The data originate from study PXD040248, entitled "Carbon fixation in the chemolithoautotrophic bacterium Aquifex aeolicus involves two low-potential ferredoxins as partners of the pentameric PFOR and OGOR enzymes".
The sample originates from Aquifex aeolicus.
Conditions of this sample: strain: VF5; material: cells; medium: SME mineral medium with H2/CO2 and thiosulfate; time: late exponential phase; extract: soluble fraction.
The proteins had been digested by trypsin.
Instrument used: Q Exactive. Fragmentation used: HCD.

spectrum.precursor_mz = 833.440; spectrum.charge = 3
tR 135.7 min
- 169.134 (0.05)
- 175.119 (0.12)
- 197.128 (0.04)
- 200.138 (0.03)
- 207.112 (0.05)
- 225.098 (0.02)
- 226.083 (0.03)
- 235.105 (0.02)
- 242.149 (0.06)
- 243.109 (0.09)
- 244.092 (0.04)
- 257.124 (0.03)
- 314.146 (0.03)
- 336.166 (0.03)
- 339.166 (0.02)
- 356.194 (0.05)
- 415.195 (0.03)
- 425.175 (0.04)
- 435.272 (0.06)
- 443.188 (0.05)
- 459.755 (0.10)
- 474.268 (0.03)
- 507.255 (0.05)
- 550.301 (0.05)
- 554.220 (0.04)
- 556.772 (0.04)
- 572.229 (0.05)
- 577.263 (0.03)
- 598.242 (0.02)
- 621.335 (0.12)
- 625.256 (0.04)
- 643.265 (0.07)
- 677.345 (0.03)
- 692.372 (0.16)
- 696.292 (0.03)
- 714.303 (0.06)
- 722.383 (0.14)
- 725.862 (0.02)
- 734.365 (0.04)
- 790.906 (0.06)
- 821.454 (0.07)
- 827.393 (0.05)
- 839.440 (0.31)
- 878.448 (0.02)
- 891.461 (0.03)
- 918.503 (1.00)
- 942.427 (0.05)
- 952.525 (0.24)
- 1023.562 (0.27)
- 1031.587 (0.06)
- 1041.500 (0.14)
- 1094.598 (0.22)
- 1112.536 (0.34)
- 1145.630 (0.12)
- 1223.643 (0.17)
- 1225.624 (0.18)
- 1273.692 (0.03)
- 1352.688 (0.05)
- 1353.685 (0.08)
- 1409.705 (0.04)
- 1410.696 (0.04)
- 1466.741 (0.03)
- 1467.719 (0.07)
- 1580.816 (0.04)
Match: AYDQVIHDVALQNLPVTFAIDR 99%
PTMs: none
Formula: C113H176N30O34
Monoisotopic mass: 2497.2965 Da
Bond coverage: 14 of 21
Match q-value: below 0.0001
Taxon: Aquifex aeolicus
Observed mass: 2497.298 Da
Annotation:
- 169.134 (0.05) (internal-PV-CO)
- 175.119 (0.12) (y_1)
- 197.128 (0.04) (internal-PV)
- 200.138 (0.03) (unassigned)
- 207.112 (0.05) (a_2)
- 225.098 (0.02) (unassigned)
- 226.083 (0.03) (unassigned)
- 235.105 (0.02) (b_2)
- 242.149 (0.06) (internal-LQ)
- 243.109 (0.09) (internal-QN)
- 244.092 (0.04) (internal-DQ)
- 257.124 (0.03) (unassigned)
- 314.146 (0.03) (unassigned)
- 336.166 (0.03) (unassigned)
- 339.166 (0.02) (unassigned)
- 356.194 (0.05) (internal-LQN)
- 415.195 (0.03) (unassigned)
- 425.175 (0.04) (unassigned)
- 435.272 (0.06) (unassigned)
- 443.188 (0.05) (unassigned)
- 459.755 (0.10) (y_8²⁺)
- 474.268 (0.03) (y_4)
- 507.255 (0.05) (unassigned)
- 550.301 (0.05) (unassigned)
- 554.220 (0.04) (unassigned)
- 556.772 (0.04) (b_10²⁺)
- 572.229 (0.05) (unassigned)
- 577.263 (0.03) (b_5)
- 598.242 (0.02) (unassigned)
- 621.335 (0.12) (y_5)
- 625.256 (0.04) (unassigned)
- 643.265 (0.07) (unassigned)
- 677.345 (0.03) (b_12²⁺)
- 692.372 (0.16) (unassigned)
- 696.292 (0.03) (unassigned)
- 714.303 (0.06) (unassigned)
- 722.383 (0.14) (y_6)
- 725.862 (0.02) (unassigned)
- 734.365 (0.04) (b_13²⁺)
- 790.906 (0.06) (b_14²⁺)
- 821.454 (0.07) (y_7)
- 827.393 (0.05) (unassigned)
- 839.440 (0.31) (b_15²⁺)
- 878.448 (0.02) (unassigned)
- 891.461 (0.03) (unassigned)
- 918.503 (1.00) (y_8)
- 942.427 (0.05) (b_8)
- 952.525 (0.24) (y_17-H2O²⁺)
- 1023.562 (0.27) (unassigned)
- 1031.587 (0.06) (y_9)
- 1041.500 (0.14) (b_9)
- 1094.598 (0.22) (unassigned)
- 1112.536 (0.34) (b_10)
- 1145.630 (0.12) (y_10)
- 1223.643 (0.17) (unassigned)
- 1225.624 (0.18) (b_11)
- 1273.692 (0.03) (y_11)
- 1352.688 (0.05) (unassigned)
- 1353.685 (0.08) (b_12)
- 1409.705 (0.04) (unassigned)
- 1410.696 (0.04) (unassigned)
- 1466.741 (0.03) (unassigned)
- 1467.719 (0.07) (b_13)
- 1580.816 (0.04) (b_14)
Likely also present: AGAGGEEAALFAADLFR [z=2] - b_4 at 257.12 | b_5 at 314.15 | y_3 at 435.27 | b_6 at 443.19 | y_4 at 550.30 | b_7 at 572.23 | b_8 at 643.27 | y_6 at 692.37 | b_9 at 714.30 | b_10 at 827.39 | y_9 at 1023.56 | y_10 at 1094.60 | y_11 at 1223.64 | y_12 at 1352.69 | y_13 at 1409.71